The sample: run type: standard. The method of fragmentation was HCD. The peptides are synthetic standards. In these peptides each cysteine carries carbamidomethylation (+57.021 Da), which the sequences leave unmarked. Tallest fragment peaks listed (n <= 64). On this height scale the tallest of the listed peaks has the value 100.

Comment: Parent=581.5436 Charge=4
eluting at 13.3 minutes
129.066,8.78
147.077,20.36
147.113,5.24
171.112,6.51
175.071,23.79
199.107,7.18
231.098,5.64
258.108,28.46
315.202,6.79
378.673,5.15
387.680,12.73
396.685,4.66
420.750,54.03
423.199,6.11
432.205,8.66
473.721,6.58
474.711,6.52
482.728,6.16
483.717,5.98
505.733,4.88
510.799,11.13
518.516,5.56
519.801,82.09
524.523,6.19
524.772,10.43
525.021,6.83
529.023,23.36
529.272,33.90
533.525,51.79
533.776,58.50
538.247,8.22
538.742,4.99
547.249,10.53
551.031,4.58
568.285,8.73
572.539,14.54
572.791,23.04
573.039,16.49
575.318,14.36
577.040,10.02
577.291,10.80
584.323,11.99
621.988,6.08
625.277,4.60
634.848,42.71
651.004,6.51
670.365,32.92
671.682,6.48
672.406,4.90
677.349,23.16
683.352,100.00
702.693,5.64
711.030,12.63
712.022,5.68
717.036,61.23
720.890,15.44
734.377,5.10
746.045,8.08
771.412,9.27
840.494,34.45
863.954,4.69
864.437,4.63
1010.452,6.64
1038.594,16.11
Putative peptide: SSTPSHGQTTATEPTPAQKTPAK (confident)
PTMs: none | Calculated monoisotopic mass: 2322.1452 Da | Mass error: +0.1 ppm | Explained intensity: 60%
Ion assignments:
y_1: 147.113
y_3: 315.202
y_6: 672.406
y_8: 840.494
y_8²⁺: 420.750
y_10: 1038.594
y_10²⁺: 519.801
y_11²⁺: 584.323
y_12²⁺: 634.848
y_13²⁺: 670.365
y_14²⁺: 720.890
y_15²⁺: 771.412
y_17²⁺: 863.954
y_18³⁺: 621.988
y_19³⁺: 651.004
y_20³⁺: 683.352
y_21³⁺: 717.036
y_22³⁺: 746.045
b_2: 175.071
y_10-H2O²⁺: 510.799
y_11-H2O²⁺: 575.318
b_3-H2O: 258.108
b_10-H2O²⁺: 483.717
a_2: 147.077
prec-H2O⁴⁺: 577.040
prec-NH3⁴⁺: 577.291
int. TP-CO: 171.112
int. TP: 199.107
int. TE: 231.098
int. TPSH: 423.199